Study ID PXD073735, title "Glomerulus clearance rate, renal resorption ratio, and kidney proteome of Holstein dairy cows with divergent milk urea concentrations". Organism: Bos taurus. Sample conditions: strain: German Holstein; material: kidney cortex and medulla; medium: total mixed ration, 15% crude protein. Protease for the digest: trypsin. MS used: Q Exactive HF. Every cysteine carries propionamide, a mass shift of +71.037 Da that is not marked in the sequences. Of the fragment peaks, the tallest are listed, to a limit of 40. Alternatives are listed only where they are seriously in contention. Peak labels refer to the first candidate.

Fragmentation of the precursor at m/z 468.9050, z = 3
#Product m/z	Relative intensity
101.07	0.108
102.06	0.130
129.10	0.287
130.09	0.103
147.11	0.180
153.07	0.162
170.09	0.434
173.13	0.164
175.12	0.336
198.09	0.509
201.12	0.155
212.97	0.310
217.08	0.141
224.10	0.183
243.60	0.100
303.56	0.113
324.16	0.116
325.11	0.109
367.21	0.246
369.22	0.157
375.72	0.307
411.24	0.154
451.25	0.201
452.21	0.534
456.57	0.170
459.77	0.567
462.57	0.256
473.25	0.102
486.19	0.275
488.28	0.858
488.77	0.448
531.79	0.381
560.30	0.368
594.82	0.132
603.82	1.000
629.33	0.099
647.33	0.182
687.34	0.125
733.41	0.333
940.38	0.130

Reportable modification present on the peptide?
Yes, namely cyclisation to pyroglutamate on the N-terminus.

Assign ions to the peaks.
y1 +R 175.12
y3 +PP 369.22
y6^2 +PQR 375.72
y7^2 +A 411.24
y8^2 +P 459.77
y9^2 +G 488.28
y10^2 +S 531.79
y11^2 +G 560.30
y12^2 +S 603.82
y13^2 +S 647.33
y6-NH3 733.41
y6-NH3^2 367.21
y12-H2O^2 594.82
b4-H2O 325.11
immonium Q 101.07

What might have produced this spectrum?
1. [-17.0265]-QSSGSGPAPQRPPR (confidence 0.99)

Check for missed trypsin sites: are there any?
Zero missed sites.

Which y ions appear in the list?
y1, y3, y6, y7, y8, y9, y10, y11, y12 and y13.

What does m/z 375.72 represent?
That peak, m/z 375.72, is y6^2: the last 6 residues (PQRPPR), charge 2+.